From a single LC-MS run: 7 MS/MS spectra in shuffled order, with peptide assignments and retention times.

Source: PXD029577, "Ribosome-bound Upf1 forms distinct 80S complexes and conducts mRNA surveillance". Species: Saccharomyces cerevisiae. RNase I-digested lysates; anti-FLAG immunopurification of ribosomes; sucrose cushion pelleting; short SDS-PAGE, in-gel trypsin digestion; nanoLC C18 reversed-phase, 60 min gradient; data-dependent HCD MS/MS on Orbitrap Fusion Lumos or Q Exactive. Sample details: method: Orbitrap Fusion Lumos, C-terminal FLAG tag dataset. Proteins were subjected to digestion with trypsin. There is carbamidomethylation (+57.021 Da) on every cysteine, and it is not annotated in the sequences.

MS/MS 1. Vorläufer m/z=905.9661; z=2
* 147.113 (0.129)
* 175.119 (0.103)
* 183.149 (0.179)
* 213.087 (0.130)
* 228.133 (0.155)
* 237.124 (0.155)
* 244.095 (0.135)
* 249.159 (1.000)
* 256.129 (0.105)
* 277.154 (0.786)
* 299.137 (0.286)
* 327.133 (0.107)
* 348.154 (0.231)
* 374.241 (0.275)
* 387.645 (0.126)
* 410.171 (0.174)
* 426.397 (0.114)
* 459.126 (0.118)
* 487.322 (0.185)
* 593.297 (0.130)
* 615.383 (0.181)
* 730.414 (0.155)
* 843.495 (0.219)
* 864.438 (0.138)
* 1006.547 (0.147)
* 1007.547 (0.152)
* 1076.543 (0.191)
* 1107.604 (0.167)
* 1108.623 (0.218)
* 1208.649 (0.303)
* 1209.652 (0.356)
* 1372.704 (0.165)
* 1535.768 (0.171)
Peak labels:
- 147.113: y1 +K
- 374.241: y3 +NI
- 487.322: y4 +L
- 615.383: y5 +Q
- 730.414: y6 +D
- 843.495: y7 +L
- 1006.547: y8 +Y
- 1107.604: y9 +T
- 1208.649: y10 +T
- 277.154: b2 +YL
- 249.159: a2
- 228.133: int LN
- 244.095: int DQ
- 299.137: int YY-28
- 327.133: int YY
- 1007.547: y8 M+1
- 1209.652: y10 M+1
Top candidate: YLYYTTYLDQLNIK, probability 99%
Elution time: 51.0 minutes

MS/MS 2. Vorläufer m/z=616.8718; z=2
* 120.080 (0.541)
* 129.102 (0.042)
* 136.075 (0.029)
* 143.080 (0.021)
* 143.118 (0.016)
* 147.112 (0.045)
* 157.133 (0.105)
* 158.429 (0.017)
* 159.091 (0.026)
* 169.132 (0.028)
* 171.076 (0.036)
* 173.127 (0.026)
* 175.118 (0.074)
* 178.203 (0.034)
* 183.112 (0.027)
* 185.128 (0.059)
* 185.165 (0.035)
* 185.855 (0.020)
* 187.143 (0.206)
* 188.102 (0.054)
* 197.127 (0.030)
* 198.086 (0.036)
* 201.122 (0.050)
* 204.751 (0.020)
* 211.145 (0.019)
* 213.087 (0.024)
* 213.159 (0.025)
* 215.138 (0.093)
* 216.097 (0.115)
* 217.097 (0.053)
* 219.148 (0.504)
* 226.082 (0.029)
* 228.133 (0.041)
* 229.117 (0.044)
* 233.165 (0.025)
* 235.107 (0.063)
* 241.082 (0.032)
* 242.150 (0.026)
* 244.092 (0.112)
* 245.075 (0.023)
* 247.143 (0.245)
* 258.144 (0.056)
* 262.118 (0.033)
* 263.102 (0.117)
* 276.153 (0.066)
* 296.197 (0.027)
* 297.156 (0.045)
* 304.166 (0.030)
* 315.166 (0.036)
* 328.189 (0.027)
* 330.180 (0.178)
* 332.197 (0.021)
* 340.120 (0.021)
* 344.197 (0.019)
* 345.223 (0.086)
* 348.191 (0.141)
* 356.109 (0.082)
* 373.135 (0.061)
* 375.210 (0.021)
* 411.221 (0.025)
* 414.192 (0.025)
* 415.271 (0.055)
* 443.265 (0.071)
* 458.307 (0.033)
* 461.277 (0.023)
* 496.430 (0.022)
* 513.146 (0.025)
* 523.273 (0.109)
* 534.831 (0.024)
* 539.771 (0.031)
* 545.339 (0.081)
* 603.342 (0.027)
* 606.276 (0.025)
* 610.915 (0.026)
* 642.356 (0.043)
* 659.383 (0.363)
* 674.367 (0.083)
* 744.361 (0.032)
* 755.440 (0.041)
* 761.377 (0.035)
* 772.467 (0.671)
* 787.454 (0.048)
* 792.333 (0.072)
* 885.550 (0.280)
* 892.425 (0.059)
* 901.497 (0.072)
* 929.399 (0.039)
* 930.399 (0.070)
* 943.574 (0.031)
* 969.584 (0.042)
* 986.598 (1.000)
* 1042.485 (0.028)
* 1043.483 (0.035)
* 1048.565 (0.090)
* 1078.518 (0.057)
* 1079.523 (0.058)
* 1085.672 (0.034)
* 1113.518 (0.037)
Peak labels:
- 175.118: y1 +R
- 345.223: y3 +GL
- 458.307: y4 +L
- 545.339: y5 +S
- 659.383: y6 +N
- 772.467: y7 +L
- 885.550: y8 +I
- 986.598: y9 +T
- 1085.672: y10 +V
- 247.143: b2 +FV
- 348.191: b3 +T
- 461.277: b4 +I
- 642.356: y6-17
- 755.440: y7-17
- 330.180: b3-18
- 443.265: b4-18
- 219.148: a2
- 173.127: int VT-28
- 183.112: int VT-18
- 187.143: int TI-28
- 197.127: int TI-18
- 201.122: int VT
- 215.138: int TI
- 228.133: int LN
- 258.144: int SLG
- 297.156: int LNS-18
- 315.166: int LNS
- 120.080: imm(F)
Top candidate: FVTILNSLGLR, probability 99%
Elution time: 53.2 minutes

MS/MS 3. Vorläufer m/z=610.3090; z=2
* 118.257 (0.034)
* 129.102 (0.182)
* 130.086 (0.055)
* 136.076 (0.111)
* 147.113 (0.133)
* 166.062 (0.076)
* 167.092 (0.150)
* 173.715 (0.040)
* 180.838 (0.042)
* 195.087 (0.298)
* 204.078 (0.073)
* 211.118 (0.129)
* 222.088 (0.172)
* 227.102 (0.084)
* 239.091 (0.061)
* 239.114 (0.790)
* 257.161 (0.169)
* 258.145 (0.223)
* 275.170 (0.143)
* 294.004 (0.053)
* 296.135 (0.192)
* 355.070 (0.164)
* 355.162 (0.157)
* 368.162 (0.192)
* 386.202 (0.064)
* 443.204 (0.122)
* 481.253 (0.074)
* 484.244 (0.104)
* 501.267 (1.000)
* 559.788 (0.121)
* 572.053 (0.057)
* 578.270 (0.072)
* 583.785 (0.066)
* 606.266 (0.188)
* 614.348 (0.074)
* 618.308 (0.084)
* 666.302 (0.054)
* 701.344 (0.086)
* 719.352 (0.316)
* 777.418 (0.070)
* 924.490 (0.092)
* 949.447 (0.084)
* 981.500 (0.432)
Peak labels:
- 147.113: y1 +K
- 275.170: y2 +Q
- 501.267: y4 +PE
- 614.348: y5 +I
- 777.418: y6 +Y
- 924.490: y7 +F
- 981.500: y8 +G
- 559.788: y9(2+) +H
- 239.114: b2 +TH
- 296.135: b3 +G
- 443.204: b4 +F
- 606.266: b5 +Y
- 719.352: b6 +I
- 129.102: y1-18
- 130.086: y1-17
- 257.161: y2-18
- 258.145: y2-17
- 386.202: y3-18
- 484.244: y4-17
- 701.344: b6-18
- 211.118: a2
- 578.270: a5
- 167.092: int HG-28
- 195.087: int HG
- 227.102: int PE
- 355.162: int PEQ
- 368.162: int GFY
- 136.076: imm(Y)
Top candidate: THGFYIPEQK, probability 99%
Elution time: 26.7 minutes

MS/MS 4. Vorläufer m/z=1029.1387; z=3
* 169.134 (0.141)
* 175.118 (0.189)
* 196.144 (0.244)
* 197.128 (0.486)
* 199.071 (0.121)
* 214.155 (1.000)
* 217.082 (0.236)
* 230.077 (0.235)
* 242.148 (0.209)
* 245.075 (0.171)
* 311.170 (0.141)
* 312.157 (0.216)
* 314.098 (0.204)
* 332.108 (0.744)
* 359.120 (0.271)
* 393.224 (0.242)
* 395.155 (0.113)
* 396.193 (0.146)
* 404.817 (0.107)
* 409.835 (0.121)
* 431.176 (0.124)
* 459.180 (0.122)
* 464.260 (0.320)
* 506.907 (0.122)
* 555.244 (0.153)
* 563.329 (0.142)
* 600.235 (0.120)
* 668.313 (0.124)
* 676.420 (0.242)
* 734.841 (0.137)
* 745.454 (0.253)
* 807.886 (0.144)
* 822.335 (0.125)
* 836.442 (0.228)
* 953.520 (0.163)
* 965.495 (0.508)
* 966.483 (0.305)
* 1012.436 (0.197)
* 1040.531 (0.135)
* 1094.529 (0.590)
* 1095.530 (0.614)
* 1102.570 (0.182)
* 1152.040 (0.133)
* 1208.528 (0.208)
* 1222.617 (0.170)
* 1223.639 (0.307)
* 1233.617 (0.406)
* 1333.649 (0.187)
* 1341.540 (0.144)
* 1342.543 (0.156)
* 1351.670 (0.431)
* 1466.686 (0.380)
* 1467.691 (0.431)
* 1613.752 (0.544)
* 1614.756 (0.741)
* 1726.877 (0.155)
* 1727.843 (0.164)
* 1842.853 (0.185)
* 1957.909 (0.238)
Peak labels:
- 175.118: y1 +R
- 393.224: y3 +FA
- 464.260: y4 +A
- 563.329: y5 +V
- 676.420: y6 +L
- 836.442: y7 +C
- 965.495: y8 +E
- 1094.529: y9 +E
- 1222.617: y10 +K
- 1351.670: y11 +E
- 1466.686: y12 +D
- 1613.752: y13 +F
- 1726.877: y14 +I
- 242.148: b2 +QI
- 1333.649: y11-18
- 311.170: b3-18
- 312.157: b3-17
- 555.244: b5-18
- 1012.436: b9-18
- 1341.540: b12-18
- 1342.543: b12-17
- 214.155: a2
- 199.071: int SE-18
- 217.082: int SE
- 230.077: int ND
- 245.075: int ED
- 314.098: int SED-18
- 332.108: int SED
- 359.120: int NDE
- 431.176: int SEDV
- 1095.530: y9 M+1
- 1467.691: y12 M+1
- 1614.756: y13 M+1
Top candidate: QISEDVNDEVDDIFDEKEECLVAFAR, probability 99%
Elution time: 53.1 minutes

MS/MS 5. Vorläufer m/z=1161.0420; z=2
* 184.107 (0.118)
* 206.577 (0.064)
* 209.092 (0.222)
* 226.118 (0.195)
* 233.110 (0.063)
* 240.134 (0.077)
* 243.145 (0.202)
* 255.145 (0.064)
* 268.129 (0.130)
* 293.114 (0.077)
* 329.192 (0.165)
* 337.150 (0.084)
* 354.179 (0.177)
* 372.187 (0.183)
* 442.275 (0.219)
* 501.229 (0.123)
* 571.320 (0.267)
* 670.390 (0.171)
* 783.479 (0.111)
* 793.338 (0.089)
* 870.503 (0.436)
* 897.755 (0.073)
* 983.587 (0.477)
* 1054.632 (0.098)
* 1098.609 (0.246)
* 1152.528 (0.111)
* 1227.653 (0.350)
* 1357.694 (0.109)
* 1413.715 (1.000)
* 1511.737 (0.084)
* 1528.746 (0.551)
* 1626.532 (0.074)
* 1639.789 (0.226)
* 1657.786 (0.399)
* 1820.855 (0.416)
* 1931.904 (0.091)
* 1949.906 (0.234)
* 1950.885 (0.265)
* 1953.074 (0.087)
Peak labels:
- 329.192: y3 +GPR
- 442.275: y4 +I
- 571.320: y5 +E
- 670.390: y6 +V
- 783.479: y7 +L
- 870.503: y8 +S
- 983.587: y9 +I
- 1098.609: y10 +D
- 1227.653: y11 +E
- 1413.715: y13 +GE
- 1528.746: y14 +D
- 1657.786: y15 +E
- 1820.855: y16 +Y
- 1949.906: y17 +E
- 243.145: b2 +NK
- 372.187: b3 +E
- 501.229: b4 +E
- 793.338: b6 +YE
- 255.145: y2-17
- 1511.737: y14-17
- 1639.789: y15-18
- 1931.904: y17-18
- 226.118: b2-17
- 354.179: b3-18
- 1152.528: parent-17(2+)
- 293.114: int EY
Top candidate: NKEEYEDGEEDISLVEIGPR, probability 99%
Elution time: 39.0 minutes

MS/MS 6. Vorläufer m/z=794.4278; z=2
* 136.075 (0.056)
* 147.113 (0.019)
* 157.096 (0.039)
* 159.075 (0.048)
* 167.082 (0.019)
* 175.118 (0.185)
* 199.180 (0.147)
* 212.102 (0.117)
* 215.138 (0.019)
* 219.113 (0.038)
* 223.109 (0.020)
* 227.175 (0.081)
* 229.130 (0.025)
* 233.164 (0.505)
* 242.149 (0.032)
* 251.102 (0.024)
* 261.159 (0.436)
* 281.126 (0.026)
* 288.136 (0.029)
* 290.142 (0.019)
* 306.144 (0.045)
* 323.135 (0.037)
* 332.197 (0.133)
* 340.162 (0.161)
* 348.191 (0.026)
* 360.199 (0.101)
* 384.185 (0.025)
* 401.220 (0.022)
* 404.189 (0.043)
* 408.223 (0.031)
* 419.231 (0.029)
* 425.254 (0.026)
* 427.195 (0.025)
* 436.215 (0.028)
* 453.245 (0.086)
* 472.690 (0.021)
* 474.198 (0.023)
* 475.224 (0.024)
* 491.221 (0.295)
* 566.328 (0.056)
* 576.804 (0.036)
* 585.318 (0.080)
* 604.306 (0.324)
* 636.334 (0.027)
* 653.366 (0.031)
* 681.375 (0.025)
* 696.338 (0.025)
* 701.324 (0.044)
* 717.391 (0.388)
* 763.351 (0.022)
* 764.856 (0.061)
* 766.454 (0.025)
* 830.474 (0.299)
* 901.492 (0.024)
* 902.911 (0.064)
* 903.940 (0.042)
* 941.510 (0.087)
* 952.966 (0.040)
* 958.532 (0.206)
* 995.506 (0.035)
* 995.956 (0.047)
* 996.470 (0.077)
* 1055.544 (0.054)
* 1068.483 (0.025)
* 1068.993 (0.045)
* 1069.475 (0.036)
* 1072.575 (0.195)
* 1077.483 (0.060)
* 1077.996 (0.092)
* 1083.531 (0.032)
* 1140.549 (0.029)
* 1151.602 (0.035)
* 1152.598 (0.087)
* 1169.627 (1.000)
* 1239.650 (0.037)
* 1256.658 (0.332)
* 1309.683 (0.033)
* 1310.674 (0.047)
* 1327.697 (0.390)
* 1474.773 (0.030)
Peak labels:
- 175.118: y1 +R
- 290.142: y2 +D
- 404.189: y3 +N
- 491.221: y4 +S
- 604.306: y5 +L
- 717.391: y6 +L
- 830.474: y7 +L
- 958.532: y8 +Q
- 1072.575: y9 +N
- 1169.627: y10 +P
- 585.318: y10(2+)
- 1256.658: y11 +S
- 1327.697: y12 +A
- 1474.773: y13 +F
- 261.159: b2 +LF
- 332.197: b3 +A
- 419.231: b4 +S
- 474.198: y4-17
- 941.510: y8-17
- 1055.544: y9-17
- 1152.598: y10-17
- 576.804: y10-17(2+)
- 1309.683: y12-18
- 1310.674: y12-17
- 401.220: b4-18
- 233.164: a2
- 159.075: int AS
- 199.180: int LL-28
- 212.102: int PN
- 219.113: int FA
- 227.175: int LL
- 242.149: int QL
- 288.136: int FAS-18
- 306.144: int FAS
- 340.162: int PNQ
- 427.195: int SPNQ
- 453.245: int PNQL
- 566.328: int PNQLL
Top candidate: LFASPNQLLLSNDR, probability 99%
Elution time: 43.9 minutes

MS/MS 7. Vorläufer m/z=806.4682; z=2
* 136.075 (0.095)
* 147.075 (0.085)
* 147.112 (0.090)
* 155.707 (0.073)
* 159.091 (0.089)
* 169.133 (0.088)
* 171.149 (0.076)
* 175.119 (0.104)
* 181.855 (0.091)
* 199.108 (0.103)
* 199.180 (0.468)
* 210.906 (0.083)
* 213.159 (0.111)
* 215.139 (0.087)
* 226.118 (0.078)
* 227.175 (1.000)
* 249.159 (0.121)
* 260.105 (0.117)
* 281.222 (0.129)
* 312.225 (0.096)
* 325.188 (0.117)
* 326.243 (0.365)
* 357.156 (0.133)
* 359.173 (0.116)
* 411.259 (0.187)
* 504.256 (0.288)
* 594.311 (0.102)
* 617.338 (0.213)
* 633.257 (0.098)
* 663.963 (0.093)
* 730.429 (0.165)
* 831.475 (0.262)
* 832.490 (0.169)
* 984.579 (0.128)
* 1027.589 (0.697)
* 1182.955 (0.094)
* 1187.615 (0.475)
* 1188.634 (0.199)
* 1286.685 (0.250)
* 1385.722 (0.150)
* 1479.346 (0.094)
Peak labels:
- 147.112: y1 +K
- 504.256: y4 +GNW
- 617.338: y5 +I
- 730.429: y6 +L
- 831.475: y7 +T
- 1027.589: y9 +PV
- 1187.615: y10 +C
- 594.311: y10(2+)
- 1286.685: y11 +V
- 227.175: b2 +IL
- 326.243: b3 +V
- 199.180: a2
- 213.159: int LV
- 215.139: int TL
- 260.105: int VC
- 312.225: int LVV
- 357.156: int VCP
- 359.173: int VVC
- 411.259: int PVTL
- 159.091: imm(W)
Top candidate: ILVVCPVTLIGNWK, probability 99%
Elution time: 55.5 minutes